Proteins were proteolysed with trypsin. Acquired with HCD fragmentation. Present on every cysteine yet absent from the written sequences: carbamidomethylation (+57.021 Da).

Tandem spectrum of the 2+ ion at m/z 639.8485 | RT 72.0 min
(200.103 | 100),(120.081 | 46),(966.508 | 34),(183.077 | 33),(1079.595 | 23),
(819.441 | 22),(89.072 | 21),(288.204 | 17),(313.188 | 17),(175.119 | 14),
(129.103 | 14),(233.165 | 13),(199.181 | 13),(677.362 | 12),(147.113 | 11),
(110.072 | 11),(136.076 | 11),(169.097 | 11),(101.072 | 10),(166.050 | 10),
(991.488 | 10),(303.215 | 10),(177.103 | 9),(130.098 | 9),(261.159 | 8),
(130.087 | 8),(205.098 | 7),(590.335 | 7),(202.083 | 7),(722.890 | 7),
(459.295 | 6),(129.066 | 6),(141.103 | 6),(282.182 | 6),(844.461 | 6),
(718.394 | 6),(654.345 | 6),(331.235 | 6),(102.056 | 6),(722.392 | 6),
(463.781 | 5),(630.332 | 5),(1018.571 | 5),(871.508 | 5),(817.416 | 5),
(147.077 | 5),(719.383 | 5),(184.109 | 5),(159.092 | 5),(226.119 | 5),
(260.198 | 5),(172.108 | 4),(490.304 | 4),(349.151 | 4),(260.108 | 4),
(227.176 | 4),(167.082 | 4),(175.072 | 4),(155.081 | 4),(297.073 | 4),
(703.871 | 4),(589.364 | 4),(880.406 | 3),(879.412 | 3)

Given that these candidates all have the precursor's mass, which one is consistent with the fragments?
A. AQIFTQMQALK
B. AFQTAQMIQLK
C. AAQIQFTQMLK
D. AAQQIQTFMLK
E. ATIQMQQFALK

A, AQIFTQMQALK. Matched b and y fragment ions: 11 for A, 2 for B, 2 for C, 2 for D and 3 for E.

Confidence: 99%
Fragment ions: {"200.103": "b(2)", "120.081": "immonium F", "966.508": "y(8)", "183.077": "b(2)-NH3", "1079.595": "y(9)", "819.441": "y(7)", "313.188": "b(3)", "129.103": "y(1)-H2O", "233.165": "IF-CO internal", "147.113": "y(1)", "101.072": "immonium Q", "261.159": "IF internal", "130.087": "y(1)-NH3", "590.335": "y(5)", "459.295": "y(4)", "718.394": "y(6)", "331.235": "y(3)", "260.198": "y(2)", "172.108": "a(2)", "260.108": "QM internal"}